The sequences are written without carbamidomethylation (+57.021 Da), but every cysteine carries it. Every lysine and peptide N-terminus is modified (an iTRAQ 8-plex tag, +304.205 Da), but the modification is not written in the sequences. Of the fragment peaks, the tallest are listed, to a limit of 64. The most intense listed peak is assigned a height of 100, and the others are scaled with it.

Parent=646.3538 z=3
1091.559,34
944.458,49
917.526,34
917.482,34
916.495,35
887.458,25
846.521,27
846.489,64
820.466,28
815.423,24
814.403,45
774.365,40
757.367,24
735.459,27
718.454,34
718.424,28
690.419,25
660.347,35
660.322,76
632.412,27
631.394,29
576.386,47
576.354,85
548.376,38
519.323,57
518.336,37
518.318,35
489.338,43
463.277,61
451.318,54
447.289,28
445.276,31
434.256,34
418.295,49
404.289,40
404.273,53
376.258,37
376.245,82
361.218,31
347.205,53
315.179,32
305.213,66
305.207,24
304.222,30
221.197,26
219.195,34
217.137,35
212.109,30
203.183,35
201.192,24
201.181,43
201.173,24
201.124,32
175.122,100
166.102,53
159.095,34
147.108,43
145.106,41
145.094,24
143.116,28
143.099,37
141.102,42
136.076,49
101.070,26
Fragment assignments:
101.07 → Imm-Q
175.12 → y1
305.21 → cleaved tag
347.21 → y3
376.25 → b1
445.28 → b2-H2O
463.28 → b2
548.38 → a3
660.32 → y6
718.45 → b5
774.37 → y7
846.49 → b6
887.46 → y8
1091.56 → y10
Top hit: ASLAAQFGLNPTDTAR
Conf.: secure, 99%
Chemical formula: C77[13C]7H137N24[15N]O27
Monoisotopic mass: 1936.0321 Da
Mass error: +3.9 ppm
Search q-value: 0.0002
Source protein: Iron hydrogenase small subunit domain-containing protein (CIAO3, A0ABI7WK47)
Protein positions: 122-137
Precursor neutral mass: 1936.040 Da
Order taken from the database: L3-A5, F7-G8, P11-D13, T14-A15

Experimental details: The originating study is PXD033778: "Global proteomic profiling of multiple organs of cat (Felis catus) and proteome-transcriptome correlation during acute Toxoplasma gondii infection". The sample analysed here came from Felis catus. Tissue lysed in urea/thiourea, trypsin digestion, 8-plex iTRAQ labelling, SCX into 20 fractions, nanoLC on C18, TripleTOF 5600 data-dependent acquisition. Experimental condition: time: 7 days post-infection. Protein cleavage by trypsin. Which instrument? TripleTOF 5600.